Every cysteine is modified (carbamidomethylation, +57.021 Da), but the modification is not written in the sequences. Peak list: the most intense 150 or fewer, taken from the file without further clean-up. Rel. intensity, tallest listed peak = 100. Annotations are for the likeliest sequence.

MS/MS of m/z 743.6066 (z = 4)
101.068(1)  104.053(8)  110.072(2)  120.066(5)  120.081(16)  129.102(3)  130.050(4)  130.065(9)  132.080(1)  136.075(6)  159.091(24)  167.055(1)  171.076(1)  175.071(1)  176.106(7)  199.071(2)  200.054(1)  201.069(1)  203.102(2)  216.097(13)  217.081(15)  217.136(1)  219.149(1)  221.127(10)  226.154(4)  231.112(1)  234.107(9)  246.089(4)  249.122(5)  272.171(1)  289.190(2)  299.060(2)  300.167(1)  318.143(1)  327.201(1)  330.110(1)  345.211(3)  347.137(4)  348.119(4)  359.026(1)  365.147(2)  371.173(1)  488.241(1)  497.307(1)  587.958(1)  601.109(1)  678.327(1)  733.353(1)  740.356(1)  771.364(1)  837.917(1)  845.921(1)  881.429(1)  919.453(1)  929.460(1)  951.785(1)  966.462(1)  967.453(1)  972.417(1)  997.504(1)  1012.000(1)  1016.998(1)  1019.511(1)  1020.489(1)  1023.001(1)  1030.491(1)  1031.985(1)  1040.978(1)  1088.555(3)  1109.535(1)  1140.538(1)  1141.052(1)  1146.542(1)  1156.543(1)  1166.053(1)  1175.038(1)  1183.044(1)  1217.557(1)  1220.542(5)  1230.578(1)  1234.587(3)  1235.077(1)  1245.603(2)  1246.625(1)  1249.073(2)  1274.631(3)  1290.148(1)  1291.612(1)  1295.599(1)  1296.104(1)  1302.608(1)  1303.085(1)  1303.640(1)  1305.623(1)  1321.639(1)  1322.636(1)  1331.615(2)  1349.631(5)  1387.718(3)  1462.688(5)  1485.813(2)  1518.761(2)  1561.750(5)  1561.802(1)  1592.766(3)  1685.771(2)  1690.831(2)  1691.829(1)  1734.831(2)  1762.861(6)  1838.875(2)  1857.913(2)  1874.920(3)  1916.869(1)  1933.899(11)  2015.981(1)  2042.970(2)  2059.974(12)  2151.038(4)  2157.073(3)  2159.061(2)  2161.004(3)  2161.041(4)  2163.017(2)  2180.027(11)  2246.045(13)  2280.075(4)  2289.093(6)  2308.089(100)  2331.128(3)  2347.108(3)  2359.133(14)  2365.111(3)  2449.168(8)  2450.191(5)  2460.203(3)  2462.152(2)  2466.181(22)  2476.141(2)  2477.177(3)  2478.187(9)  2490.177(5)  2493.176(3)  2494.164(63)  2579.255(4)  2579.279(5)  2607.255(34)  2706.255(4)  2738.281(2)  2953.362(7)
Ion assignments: 120.066 (y1+), 234.107 (y2+), 365.147 (y3+), 249.122 (b2+), 1220.542 (b10+), 1933.899 (b16+), 967.453 (b16++), 1040.978 (b17++), 2180.027 (b18+), 2308.089 (b19+), 2494.164 (b20+), 2607.255 (b21+), 2738.281 (b22+), 216.097 (y2-H2O+), 217.081 (y2-NH3+), 347.137 (y3-H2O+), 348.119 (y3-NH3+), 1020.489 (y8-H2O+), 1734.831 (y14-NH3+), 2706.255 (y22-NH3+), 231.112 (b2-H2O+), 318.143 (b3-H2O+), 1916.869 (b16-NH3+), 1031.985 (b17-H2O++), 2163.017 (b18-NH3+), 2476.141 (b20-H2O+), 221.127 (a2+), 2466.181 (a20+), 2579.255 (a21+), 246.089 (int. MN), 104.053 (imm(M)), 120.081 (imm(F)), 136.075 (imm(Y)), 159.091 (imm(W))
Candidate peptides: {"FTSDYSKYLDSRRAQDFVQWLMNT": "90%"}
Modifications: none; Formula: C133H195N35O41S; Error: +0.1 ppm; Matched intensity: 59%; Bonds covered: 10 of 23; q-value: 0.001

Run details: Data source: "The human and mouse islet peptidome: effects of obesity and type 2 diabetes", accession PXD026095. The study's record names Homo sapiens and Mus musculus. Was there a digestion step? No, the peptides were measured without protease treatment. Run on Q Exactive.